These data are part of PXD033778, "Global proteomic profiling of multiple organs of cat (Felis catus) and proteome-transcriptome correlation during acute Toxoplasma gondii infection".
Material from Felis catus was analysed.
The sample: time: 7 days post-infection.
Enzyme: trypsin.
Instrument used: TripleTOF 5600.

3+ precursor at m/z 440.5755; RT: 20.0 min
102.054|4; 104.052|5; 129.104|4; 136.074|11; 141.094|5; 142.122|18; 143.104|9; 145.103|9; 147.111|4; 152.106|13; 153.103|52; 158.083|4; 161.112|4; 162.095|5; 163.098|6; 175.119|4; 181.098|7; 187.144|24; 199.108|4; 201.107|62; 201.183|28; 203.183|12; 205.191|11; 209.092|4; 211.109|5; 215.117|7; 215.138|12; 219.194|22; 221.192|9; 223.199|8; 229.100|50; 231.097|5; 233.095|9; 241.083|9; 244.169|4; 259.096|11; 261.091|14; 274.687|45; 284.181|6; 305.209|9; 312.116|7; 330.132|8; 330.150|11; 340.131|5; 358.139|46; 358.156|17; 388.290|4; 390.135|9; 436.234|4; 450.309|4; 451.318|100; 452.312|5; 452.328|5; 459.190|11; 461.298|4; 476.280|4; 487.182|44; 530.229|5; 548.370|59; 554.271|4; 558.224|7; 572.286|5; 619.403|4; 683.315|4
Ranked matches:
  [+42.0106]-MSPATLEPK[+304.2054] (0.98)
Mods: acetylation on the N-terminus and an iTRAQ 8-plex tag on K9
Formula: C51[13C]7H98N13[15N]O18S
Calculated mass: 1318.7109 Da
Precursor error: -4.7 ppm
Explained intensity: 33%
Bond coverage: 5 of 8
Organism: Felis catus
Measured neutral mass: 1318.705 Da
Residues whose order the peaks leave open: M1-S2, A4-T5, L6-E7
What each peak is: {"102.054": "imm E", "104.052": "imm M", "233.095": "a2+", "261.091": "b2+", "274.687": "y2++", "330.150": "a3+", "340.131": "b3-H2O+", "358.139": "b3+", "451.318": "y1+", "530.229": "b5+", "548.370": "y2+"}